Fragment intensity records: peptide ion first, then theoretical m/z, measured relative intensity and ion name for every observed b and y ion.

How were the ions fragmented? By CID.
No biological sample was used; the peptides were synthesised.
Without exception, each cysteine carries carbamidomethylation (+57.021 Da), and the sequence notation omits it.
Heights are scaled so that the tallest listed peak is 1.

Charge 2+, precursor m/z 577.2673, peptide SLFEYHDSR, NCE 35
BEGIN PEAKS
175.119|0.009 y1
201.123|0.053 b2
257.622|0.006 y4++
262.151|0.411 y2
339.154|0.038 y5++
348.192|0.061 b3
377.178|0.086 y3
403.675|0.018 y6++
477.209|1.000 y7++
477.234|1.000 b4
514.237|0.244 y4
533.751|0.059 y8++
640.298|0.025 b5
677.300|0.357 y5
777.357|0.059 b6
806.343|0.277 y6
892.384|0.526 b7
953.411|0.308 y7
979.416|0.011 b8
1066.495|0.002 y8
END PEAKS

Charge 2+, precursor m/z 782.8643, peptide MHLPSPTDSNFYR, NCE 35
BEGIN PEAKS
269.107|0.202 b2
338.182|0.007 y2
382.191|0.424 b3
401.180|0.002 y6++
440.205|0.010 b8++
451.704|0.002 y7++
479.243|0.003 b4
485.251|0.005 y3
500.230|0.003 y8++
543.746|0.012 y9++
566.276|0.018 b5
592.273|0.013 y10++
599.294|0.006 y4
648.815|0.235 y11++
663.328|0.053 b6
686.326|0.074 y5
695.808|0.009 b12++
717.344|0.047 y12++
764.376|0.127 b7
801.353|0.006 y6
879.403|0.059 b8
902.400|0.016 y7
966.435|0.003 b9
999.453|0.066 y8
1080.478|0.001 b10
1086.485|0.017 y9
1183.538|1.000 y10
1227.546|0.005 b11
1296.622|0.186 y11
1390.610|0.015 b12
1433.681|0.001 y12
END PEAKS

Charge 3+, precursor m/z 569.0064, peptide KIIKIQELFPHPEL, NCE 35
BEGIN PEAKS
242.186|0.029 b2
261.145|0.031 y2
296.658|0.003 y5++
298.728|0.003 b5++
355.270|0.051 b3
358.197|0.558 y3
362.758|0.006 b6++
370.192|0.016 y6++
426.734|0.016 y7++
427.279|0.015 b7++
483.365|0.053 b4
483.821|0.053 b8++
491.256|0.005 y8++
495.256|0.060 y4
555.285|0.033 y9++
557.355|0.201 b9++
592.309|0.220 y5
596.449|0.043 b5
611.827|0.008 y10++
674.411|0.693 b11++
675.874|0.138 y11++
722.937|0.070 b12++
732.417|0.352 y12++
739.377|0.203 y6
788.958|1.000 y13++
852.461|0.069 y7
853.551|0.039 b7
966.635|0.012 b8
981.504|0.042 y8
1109.563|0.022 y9
1113.703|0.028 b9
1210.756|0.002 b10
1222.647|0.032 y10
1350.742|0.005 y11
END PEAKS

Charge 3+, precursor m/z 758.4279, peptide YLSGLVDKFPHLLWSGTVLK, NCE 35
BEGIN PEAKS
259.171|0.008 y5++
260.197|0.031 y2
277.155|0.060 b2
359.265|0.026 y3
364.187|0.040 b3
421.208|0.030 b4
452.269|0.022 y8++
460.313|0.030 y4
508.811|0.018 y9++
512.279|0.021 b9++
517.334|0.079 y5
534.292|0.103 b5
560.805|0.036 b10++
577.340|0.106 y10++
604.366|0.161 y6
625.866|0.085 y11++
629.335|0.242 b11++
633.361|0.068 b6
685.877|0.294 b12++
699.401|0.117 y12++
742.419|0.294 b13++
748.388|0.113 b7
763.448|0.056 y13++
790.446|0.312 y7
820.962|0.280 y14++
835.459|0.078 b14++
876.483|0.060 b8
878.975|0.066 b15++
903.530|0.362 y8
907.485|0.034 b16++
927.038|0.088 y16++
955.549|0.235 y17++
958.009|0.033 b17++
999.065|1.000 y18++
1007.543|0.175 b18++
1016.614|0.237 y9
1023.551|0.138 b9
1055.607|0.056 y19++
1064.085|0.134 b19++
1120.604|0.029 b10
1153.673|0.035 y10
1250.726|0.098 y11
1257.663|0.033 b11
1370.747|0.034 b12
1397.794|0.027 y12
1483.831|0.004 b13
1525.889|0.002 y13
1739.984|0.001 y15
END PEAKS

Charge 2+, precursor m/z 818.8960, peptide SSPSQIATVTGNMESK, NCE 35
BEGIN PEAKS
234.145|0.003 y2
272.124|0.006 b3
359.156|0.015 b4
363.187|0.020 y3
433.208|0.010 y8++
483.732|0.003 y9++
487.215|0.034 b5
494.228|0.045 y4
519.250|0.006 y10++
600.299|0.101 b6
608.271|0.050 y5
665.292|0.239 y6
671.336|0.108 b7
683.338|0.004 y13++
731.864|1.000 y14++
766.340|0.521 y7
772.384|0.064 b8
775.380|0.047 y15++
865.408|0.137 y8
871.452|0.089 b9
966.456|0.234 y9
972.500|0.071 b10
1029.521|0.018 b11
1037.493|0.453 y10
1143.564|0.030 b12
1150.577|0.147 y11
1274.604|0.029 b13
1278.636|0.030 y12
1365.668|0.019 y13
1403.647|0.047 b14
1462.721|0.014 y14
1490.679|0.023 b15
1549.753|0.001 y15
END PEAKS

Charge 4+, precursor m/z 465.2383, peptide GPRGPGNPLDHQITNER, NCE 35
BEGIN PEAKS
155.081|0.007 b2
156.095|0.001 b3++
175.119|0.013 y1
233.132|0.008 b5++
260.130|0.008 y4++
261.643|0.010 b6++
304.162|0.005 y2
311.183|0.106 b3
316.672|0.004 y5++
318.664|0.049 b7++
367.191|0.054 b8++
368.204|0.011 b4
375.860|0.002 y9+++
380.701|0.023 y6++
408.211|0.709 y10+++
409.539|0.130 b12+++
418.204|0.029 y3
423.733|0.066 b9++
446.225|0.060 y11+++
447.234|0.048 b13+++
449.230|0.115 y7++
465.232|0.002 y12+++
465.257|0.002 b5
480.916|0.012 b14+++
481.246|0.012 b10++
497.583|0.042 y13+++
506.744|0.143 y8++
516.590|0.004 y14+++
518.931|0.058 b15+++
519.252|0.058 y4
522.278|0.115 b6
549.776|0.072 b11++
561.945|0.011 b16+++
563.286|0.074 y9++
568.624|0.017 y15+++
600.975|0.003 y16+++
611.812|1.000 y10++
632.336|0.047 y5
636.321|0.155 b7
668.834|0.014 y11++
670.347|0.014 b13++
697.345|0.014 y12++
720.871|0.004 b14++
733.374|0.002 b8
760.395|0.011 y6
774.382|0.004 y14++
777.892|0.004 b15++
842.414|0.001 b16++
846.458|0.002 b9
852.432|0.001 y15++
897.454|0.005 y7
961.485|0.002 b10
1012.481|0.002 y8
END PEAKS

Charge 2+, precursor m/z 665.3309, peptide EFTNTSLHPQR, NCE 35
BEGIN PEAKS
277.118|0.050 b2
303.178|0.052 y2
369.206|0.033 y6++
378.166|0.028 b3
400.230|1.000 y3
465.719|0.050 b8++
492.209|0.051 b4
514.246|0.009 b9++
527.275|0.256 y9++
537.289|0.702 y4
578.275|0.104 b10++
600.810|0.196 y10++
650.373|0.582 y5
680.289|0.036 b6
737.405|0.226 y6
793.373|0.090 b7
838.453|0.144 y7
930.432|0.581 b8
952.496|0.169 y8
1027.484|0.055 b9
1053.544|0.104 y9
1155.543|0.090 b10
1200.612|0.027 y10
END PEAKS

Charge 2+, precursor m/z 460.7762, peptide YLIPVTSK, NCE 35
BEGIN PEAKS
147.113|0.001 y1
234.145|0.003 y2
266.160|0.002 y5++
277.155|0.788 b2
322.703|0.032 y6++
335.193|0.008 y3
379.245|0.001 y7++
390.239|0.390 b3
434.261|0.006 y4
487.292|0.002 b4
531.314|1.000 y5
586.360|0.009 b5
644.398|0.966 y6
687.408|0.004 b6
757.482|0.035 y7
774.440|0.003 b7
END PEAKS

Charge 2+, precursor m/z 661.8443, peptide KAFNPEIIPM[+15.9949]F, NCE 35
BEGIN PEAKS
200.139|0.001 b2
313.122|0.025 y2
344.177|0.001 b6++
347.208|0.007 b3
410.174|0.882 y3
457.261|0.001 b8++
461.251|0.013 b4
505.787|0.014 b9++
523.258|0.123 y4
558.303|0.001 b5
579.305|0.101 b10++
636.343|0.005 y5
687.346|0.011 b6
765.385|0.001 y6
800.430|0.120 b7
862.438|0.032 y7
913.514|1.000 b8
976.481|0.006 y8
1010.567|0.010 b9
1123.549|0.001 y9
1157.602|0.004 b10
1194.586|0.001 y10
END PEAKS